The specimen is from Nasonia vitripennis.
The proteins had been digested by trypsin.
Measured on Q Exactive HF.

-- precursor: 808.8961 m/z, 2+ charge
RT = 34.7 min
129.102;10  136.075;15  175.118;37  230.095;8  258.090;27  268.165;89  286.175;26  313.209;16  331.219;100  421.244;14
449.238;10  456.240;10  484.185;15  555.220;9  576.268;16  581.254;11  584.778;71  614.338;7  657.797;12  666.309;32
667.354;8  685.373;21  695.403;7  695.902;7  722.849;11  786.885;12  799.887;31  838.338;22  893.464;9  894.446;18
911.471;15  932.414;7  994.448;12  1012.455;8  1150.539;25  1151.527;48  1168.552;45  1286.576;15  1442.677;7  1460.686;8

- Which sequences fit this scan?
  #1 ATLYPC[Carbamidomethyl]PEAPADRR (99%)

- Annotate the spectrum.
  136.08 immonium Y; 175.12 y1+; 230.10 internal-PC[Carbamidomethyl]-CO; 258.09 internal-PC[Carbamidomethyl]; 268.17 b3-H2O+; 286.18 b3+; 313.21 y2-H2O+; 331.22 y2+; 421.24 a4+; 449.24 b4+; 456.24 y8++; 484.19 internal-PC[Carbamidomethyl]PE; 555.22 internal-PC[Carbamidomethyl]PEA; 576.27 y10-NH3++; 581.25 internal-PEAPAD; 584.78 y10++; 614.34 y5+; 657.80 y11-NH3++; 666.31 y11++; 667.35 y6-H2O+; 685.37 y6+; 722.85 y12++; 799.89 p-H2O++; 893.46 y8-H2O+; 894.45 y8-NH3+; 911.47 y8+; 932.41 b8+; 1150.54 y10-H2O+; 1151.53 y10-NH3+; 1168.55 y10+; 1286.58 b12+; 1442.68 b13+

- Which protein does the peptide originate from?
  V-type proton ATPase subunit a (100116803, A0A7M7H6T3), residues 252 to 265.

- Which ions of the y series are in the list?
  y1, y2, y5, y6, y8, y10, y11 and y12.

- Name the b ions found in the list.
  b3, b4, b8, b12 and b13.